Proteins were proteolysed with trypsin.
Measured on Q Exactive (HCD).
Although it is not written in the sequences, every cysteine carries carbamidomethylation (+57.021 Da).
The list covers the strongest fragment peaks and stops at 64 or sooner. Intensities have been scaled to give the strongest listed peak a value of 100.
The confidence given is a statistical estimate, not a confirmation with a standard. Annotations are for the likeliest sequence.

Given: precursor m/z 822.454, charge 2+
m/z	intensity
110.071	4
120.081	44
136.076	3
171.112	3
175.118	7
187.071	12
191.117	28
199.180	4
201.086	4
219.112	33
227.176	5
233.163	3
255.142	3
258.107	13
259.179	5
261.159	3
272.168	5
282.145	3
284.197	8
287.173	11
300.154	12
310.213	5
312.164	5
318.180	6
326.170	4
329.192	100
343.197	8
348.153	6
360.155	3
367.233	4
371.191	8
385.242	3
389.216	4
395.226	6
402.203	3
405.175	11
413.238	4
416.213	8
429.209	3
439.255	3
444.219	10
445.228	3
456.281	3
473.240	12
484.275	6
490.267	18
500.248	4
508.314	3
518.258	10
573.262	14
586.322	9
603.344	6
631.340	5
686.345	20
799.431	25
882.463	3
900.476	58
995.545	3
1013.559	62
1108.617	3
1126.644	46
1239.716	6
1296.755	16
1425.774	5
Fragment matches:
y1 +R: 175.12
y2 +P: 272.17
y3 +G: 329.19
y4 +D: 444.22
y5 +E: 573.26
y6 +L: 686.35
y7 +L: 799.43
y8 +T: 900.48
y9 +L: 1013.56
y10 +L: 1126.64
y11 +L: 1239.72
y12 +G: 1296.76
y13 +E: 1425.77
b2 +FA: 219.11
b3 +E: 348.15
b4 +G: 405.18
b5 +L: 518.26
b6 +L: 631.34
y2-NH3: 255.14
y3-NH3: 312.16
y8-H2O: 882.46
y9-H2O: 995.55
b5-H2O: 500.25
a2: 191.12
a5: 490.27
a6: 603.34
int. GL: 171.11
int. EG: 187.07
int. LL-CO: 199.18
int. AE: 201.09
int. LL: 227.18
int. AEG: 258.11
int. EGL-H2O: 282.15
int. GLL: 284.20
int. EGL: 300.15
int. AEGL: 371.19
int. EGLL: 413.24
imm. F: 120.08
Likeliest peptide: FAEGLLLTLLEDGPR
Est. probability: 0.99
Modifications: none; Molecular formula: C75H122N18O23; Calculated monoisotopic mass: 1642.8930 Da; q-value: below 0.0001; Precursor neutral mass: 1642.893 Da